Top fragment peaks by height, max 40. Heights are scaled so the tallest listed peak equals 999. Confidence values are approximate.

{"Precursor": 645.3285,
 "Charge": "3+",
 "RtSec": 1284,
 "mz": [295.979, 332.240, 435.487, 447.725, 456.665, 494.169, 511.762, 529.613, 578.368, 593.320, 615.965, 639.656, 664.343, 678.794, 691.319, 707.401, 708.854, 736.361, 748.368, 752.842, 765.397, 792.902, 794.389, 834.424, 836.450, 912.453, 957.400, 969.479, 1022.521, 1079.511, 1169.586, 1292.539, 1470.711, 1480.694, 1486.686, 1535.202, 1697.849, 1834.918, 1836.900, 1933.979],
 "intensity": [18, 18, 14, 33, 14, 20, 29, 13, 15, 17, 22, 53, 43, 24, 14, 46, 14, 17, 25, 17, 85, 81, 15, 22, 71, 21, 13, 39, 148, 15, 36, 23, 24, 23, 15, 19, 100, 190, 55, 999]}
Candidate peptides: {"VHNIEATFGEEEFVGKK": "high"}
PTMs: none
Elemental formula: C87H132N22O28
Theoretical neutral mass: 1932.9581 Da
Precursor mass error: +2.9 ppm
Bonds covered: 10 of 16
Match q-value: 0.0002
Neutral mass: 1932.964 Da
Interpreted peaks: {"578.368": "y5", "707.401": "y6", "836.450": "y7", "1022.521": "y9", "511.762": "y9++", "1169.586": "y10", "1470.711": "y13", "1697.849": "y15", "1834.918": "y16", "664.343": "b6", "765.397": "b7", "912.453": "b8", "969.479": "b9", "678.794": "b12++", "748.368": "b7-NH3", "447.725": "b8-H2O++", "639.656": "precursor-NH3+++", "1933.979": "precursor"}

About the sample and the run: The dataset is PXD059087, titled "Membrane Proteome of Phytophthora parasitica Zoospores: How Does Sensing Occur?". The sample was obtained from Phytophthora nicotianae. The digesting enzyme was trypsin. The instrument in this experiment was timsTOF Pro.